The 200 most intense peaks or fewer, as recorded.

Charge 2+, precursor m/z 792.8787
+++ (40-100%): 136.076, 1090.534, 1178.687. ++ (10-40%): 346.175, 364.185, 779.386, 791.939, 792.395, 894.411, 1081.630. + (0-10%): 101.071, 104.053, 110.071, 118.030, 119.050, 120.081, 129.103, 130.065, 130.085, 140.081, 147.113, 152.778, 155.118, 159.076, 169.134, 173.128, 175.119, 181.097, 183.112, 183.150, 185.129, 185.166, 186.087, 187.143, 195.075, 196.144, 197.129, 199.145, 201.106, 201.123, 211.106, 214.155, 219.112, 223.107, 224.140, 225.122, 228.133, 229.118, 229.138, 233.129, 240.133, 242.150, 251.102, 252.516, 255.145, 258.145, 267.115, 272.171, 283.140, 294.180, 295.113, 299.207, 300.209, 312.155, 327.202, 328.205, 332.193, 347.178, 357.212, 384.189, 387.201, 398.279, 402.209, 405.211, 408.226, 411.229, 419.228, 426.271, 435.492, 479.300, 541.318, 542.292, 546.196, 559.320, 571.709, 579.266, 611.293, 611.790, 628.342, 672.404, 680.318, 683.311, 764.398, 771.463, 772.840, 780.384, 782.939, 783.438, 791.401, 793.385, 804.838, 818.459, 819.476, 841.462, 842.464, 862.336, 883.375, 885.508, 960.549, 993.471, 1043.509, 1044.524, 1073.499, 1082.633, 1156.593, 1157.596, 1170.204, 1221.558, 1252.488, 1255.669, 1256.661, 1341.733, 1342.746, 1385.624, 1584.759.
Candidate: LSYMPVDVTC[Carbamidomethyl]FPR
Conf.: high
Competing matches: none in contention
Calculated mass: 1583.7476 Da | Intensity explained: 49% | Protein: GH14048p (anon-WO0140519.212, Q9VE97) | Protein's organism: Drosophila melanogaster | Order not shown by the fragments: L1-S2, C10-F11
Labelled peaks: 104.05 (M immonium), 120.08 (F immonium), 136.08 (Y immonium), 169.13 (internal PV-CO), 173.13 (a2), 175.12 (y1), 183.11 (b2-H2O), 197.13 (internal PV), 201.12 (b2), 223.11 (internal SY-CO), 251.10 (internal SY), 255.15 (y2-NH3), 267.12 (internal YM-CO), 272.17 (y2), 295.11 (internal YM), 312.16 (internal PVD), 346.18 (b3-H2O), 347.18 (b3-H2O M+1), 364.19 (b3), 402.21 (y3-NH3), 579.27 (y4), 611.29 (y10 2+), 680.32 (y5), 779.39 (y6), 780.38 (y6 M+1), 894.41 (y7), 993.47 (y8), 1073.50 (y9-NH3), 1090.53 (y9), 1221.56 (y10), 1584.76 (parent)

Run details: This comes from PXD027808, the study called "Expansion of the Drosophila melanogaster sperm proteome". The biological source of the sample is Drosophila melanogaster. Conditions of this sample: strain: w1118; material: sperm from seminal vesicles; time: 7 days old; medium: cornmeal medium. Digestion was done with trypsin. Mass spectrometer: Q Exactive.